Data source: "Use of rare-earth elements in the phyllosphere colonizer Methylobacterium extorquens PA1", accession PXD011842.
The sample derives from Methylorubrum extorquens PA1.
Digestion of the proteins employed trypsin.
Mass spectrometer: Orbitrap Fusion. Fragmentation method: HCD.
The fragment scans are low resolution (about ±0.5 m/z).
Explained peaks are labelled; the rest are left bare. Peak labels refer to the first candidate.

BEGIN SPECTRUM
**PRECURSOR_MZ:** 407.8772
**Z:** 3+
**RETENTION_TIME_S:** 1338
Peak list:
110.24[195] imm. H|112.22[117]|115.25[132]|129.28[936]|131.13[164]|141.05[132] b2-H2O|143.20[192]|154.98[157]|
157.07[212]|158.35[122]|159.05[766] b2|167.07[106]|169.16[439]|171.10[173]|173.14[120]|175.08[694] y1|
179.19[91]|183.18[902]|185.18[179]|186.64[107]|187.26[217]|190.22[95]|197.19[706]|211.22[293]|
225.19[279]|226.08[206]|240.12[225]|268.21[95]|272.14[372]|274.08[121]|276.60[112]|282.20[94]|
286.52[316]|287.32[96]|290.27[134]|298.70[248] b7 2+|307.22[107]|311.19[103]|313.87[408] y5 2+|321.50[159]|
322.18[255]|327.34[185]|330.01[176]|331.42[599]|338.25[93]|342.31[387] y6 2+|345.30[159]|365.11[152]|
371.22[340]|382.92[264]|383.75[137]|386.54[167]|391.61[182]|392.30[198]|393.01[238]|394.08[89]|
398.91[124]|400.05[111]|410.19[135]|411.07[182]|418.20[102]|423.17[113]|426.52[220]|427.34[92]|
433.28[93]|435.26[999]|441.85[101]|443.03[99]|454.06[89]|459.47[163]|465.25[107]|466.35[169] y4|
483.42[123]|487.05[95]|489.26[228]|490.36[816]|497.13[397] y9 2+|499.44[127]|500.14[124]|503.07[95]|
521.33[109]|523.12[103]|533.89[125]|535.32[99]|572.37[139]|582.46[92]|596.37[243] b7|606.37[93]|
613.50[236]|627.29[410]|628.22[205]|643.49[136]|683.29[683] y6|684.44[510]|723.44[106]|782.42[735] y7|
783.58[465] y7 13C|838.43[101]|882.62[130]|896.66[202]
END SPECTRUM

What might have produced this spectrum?
TGAPIVGC[+57.0215]GPHR (0.99)

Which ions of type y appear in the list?
y1, y4, y5, y6, y7 and y9.

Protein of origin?
Metallo-beta-lactamase domain-containing protein (TK0001_2876, A0A2N9AQ71), residues 106 to 117 (other genes whose proteins hold it: 1).

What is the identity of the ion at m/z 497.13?
It is y9 2+ at m/z 497.13: the last 9 residues (PIVGCGPHR), charge 2+.

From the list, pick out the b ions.
b2 and b7.